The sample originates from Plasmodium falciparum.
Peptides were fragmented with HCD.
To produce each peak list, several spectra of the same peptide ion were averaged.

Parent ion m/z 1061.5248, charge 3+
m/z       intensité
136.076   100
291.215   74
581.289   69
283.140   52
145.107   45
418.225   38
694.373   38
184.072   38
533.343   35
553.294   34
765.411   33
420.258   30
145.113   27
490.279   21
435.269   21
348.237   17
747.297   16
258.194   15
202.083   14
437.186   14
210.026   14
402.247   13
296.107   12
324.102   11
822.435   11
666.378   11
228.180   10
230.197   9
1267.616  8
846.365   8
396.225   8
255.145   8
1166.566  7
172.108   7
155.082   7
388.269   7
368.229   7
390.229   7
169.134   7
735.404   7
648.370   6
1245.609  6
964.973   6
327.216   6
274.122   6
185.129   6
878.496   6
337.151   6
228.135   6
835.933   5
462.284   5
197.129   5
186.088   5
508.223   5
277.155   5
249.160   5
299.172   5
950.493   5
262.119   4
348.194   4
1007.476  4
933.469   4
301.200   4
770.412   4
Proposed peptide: [iTRAQ4plex]-LC[Carbamidomethyl]YIALNFDEEMK[iTRAQ4plex]TSEQSSDIEK[iTRAQ4plex]
Probability: 99%
Close rivals: none
Modifications: an iTRAQ 4-plex tag on the N-terminus, carbamidomethylation on C2, an iTRAQ 4-plex tag on K13 and an iTRAQ 4-plex tag on K23
Chemical formula: C129[13C]9H220N31[15N]3O47S2
Monoisotopic mass: 3181.5525 Da
Share of listed intensity explained: 67%
Bonds covered: 18 of 22
Species: Plasmodium falciparum
Order not fixed by the main ion series: N7-D9, S15-E16
Peak identities: imm(Y) = 136.08, cleaved tag = 145.11, internal-IA = 185.13, internal-LN = 228.14, a1 = 230.20, internal-YI-CO = 249.16, b1 = 258.19, internal-NF = 262.12, internal-YI = 277.16, y1 = 291.22, internal-C[Carbamidomethyl]Y-CO = 296.11, internal-ALN = 299.17, internal-C[Carbamidomethyl]Y = 324.10, internal-YIA = 348.19, a2 = 390.23, y2-H2O = 402.25, b2 = 418.23, y2 = 420.26, internal-C[Carbamidomethyl]YI = 437.19, internal-C[Carbamidomethyl]YIA = 508.22, y3 = 533.34, a3 = 553.29, b3 = 581.29, y4 = 648.37, a4 = 666.38, b4 = 694.37, y5 = 735.40, b5 = 765.41, y11++ = 770.41, y6 = 822.44, y12++ = 835.93, b6 = 878.50, y7-NH3 = 933.47, y7 = 950.49, y14++ = 964.97, y9 = 1166.57, y10 = 1267.62